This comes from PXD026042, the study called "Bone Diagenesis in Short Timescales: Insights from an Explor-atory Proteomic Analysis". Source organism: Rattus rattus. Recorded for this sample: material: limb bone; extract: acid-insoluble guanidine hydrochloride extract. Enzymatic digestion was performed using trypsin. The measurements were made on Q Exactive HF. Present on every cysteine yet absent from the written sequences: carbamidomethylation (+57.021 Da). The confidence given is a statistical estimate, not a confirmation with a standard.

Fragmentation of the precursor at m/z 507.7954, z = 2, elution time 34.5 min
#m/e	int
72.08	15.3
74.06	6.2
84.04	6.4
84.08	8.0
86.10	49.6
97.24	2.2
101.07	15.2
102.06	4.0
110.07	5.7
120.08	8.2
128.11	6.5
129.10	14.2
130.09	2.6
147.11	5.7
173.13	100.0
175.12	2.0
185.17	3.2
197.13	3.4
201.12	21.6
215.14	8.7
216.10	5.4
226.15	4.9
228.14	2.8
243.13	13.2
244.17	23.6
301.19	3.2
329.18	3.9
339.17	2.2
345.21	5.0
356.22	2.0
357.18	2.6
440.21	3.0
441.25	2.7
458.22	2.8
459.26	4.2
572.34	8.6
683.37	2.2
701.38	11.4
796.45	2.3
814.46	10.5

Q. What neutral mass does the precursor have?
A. That works out to 1013.576 Da: (m/z − 1.00728) × 2.

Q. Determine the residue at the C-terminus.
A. K = lysine.

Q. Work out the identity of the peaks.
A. imm(V) 72.08, a1 74.06, imm(E-18) 84.04, imm(K-17) 84.08, imm(L/I) 86.10, imm(E) 102.06, y1-18 129.10, y1-17 130.09, y1 147.11, a2 173.13, b2 201.12, int. IE-28 215.14, int. NT 216.10, y2-18 226.15, int. IN 228.14, int. IE 243.13, y2 244.17, int. INT 329.18, int. EIN-18 339.17, y3 345.21, int. IEI 356.22, int. EIN 357.18, y4-18 441.25, int. EINT 458.22, y4 459.26, y5 572.34, y6-18 683.37, y6 701.38, y7-18 796.45, y7 814.46

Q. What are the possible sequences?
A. TVIEINTPK
Match probability: 99%

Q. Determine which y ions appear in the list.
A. y1, y2, y3, y4, y5, y6 and y7.

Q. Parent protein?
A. Collagen alpha-1(XI) chain (Col11a1, P20909, Rattus norvegicus), residues 1764 to 1772; number of other genes with the same peptide: 1.

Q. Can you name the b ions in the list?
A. b2.